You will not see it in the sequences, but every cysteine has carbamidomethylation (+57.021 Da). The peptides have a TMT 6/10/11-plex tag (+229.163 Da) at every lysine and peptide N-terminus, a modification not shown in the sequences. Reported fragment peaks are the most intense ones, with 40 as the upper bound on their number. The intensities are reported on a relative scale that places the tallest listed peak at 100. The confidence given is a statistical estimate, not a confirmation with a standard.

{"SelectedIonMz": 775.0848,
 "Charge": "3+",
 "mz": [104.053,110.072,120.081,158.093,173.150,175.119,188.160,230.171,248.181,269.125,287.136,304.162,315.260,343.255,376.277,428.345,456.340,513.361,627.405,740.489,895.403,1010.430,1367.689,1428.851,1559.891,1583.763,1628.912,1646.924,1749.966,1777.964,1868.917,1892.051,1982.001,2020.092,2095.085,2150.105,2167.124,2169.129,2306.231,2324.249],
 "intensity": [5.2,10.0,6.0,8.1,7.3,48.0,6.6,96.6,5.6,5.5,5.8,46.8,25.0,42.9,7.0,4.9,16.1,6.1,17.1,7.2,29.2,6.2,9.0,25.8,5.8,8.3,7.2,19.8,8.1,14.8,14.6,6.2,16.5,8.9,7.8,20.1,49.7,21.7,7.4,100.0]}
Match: LIGNLSEKDMSMLEER 0.99
Mods: only the fixed ones | Monoisotopic mass: 2322.2329 Da | Cleavages seen: 13 of 15 | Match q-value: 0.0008 | Source protein: Cytoskeleton-associated protein 5 (CKAP5, Q14008) | Residues: 1404-1419 | Neutral mass: 2322.233 Da | Stretches of unproven order: S6-E7, L13-E14
Peak annotations:
* 104.053 = M immonium
* 158.093 = y(1)-NH3
* 175.119 = y(1)
* 230.171 = intact tag
* 287.136 = y(2)-NH3
* 304.162 = y(2)
* 315.260 = a(1)
* 343.255 = b(1)
* 428.345 = a(2)
* 456.340 = b(2)
* 513.361 = b(3)
* 627.405 = b(4)
* 740.489 = b(5)
* 895.403 = y(7)
* 1010.430 = y(8)
* 1367.689 = y(9)
* 1428.851 = b(9)
* 1559.891 = b(10)
* 1583.763 = y(11)
* 1628.912 = b(11)-H2O
* 1646.924 = b(11)
* 1749.966 = a(12)
* 1777.964 = b(12)
* 2020.092 = b(14)

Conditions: The sample was sourced from Homo sapiens. Recorded for this sample: strain: iPSC line with NKX2-1 GFP and SFTPC tdTomato reporters; material: iPSC-derived alveolar epithelial type 2 cells; genotype: doxycycline-inducible KRAS G12D in AAVS1; extract: whole proteome; tmt mix: doxycycline vs vehicle. enzyme=trypsin. Mass spectrometer used: Q Exactive HF-X. Peaks come from MaxQuant's processed lists, in which most multiply charged fragments are given as 1+.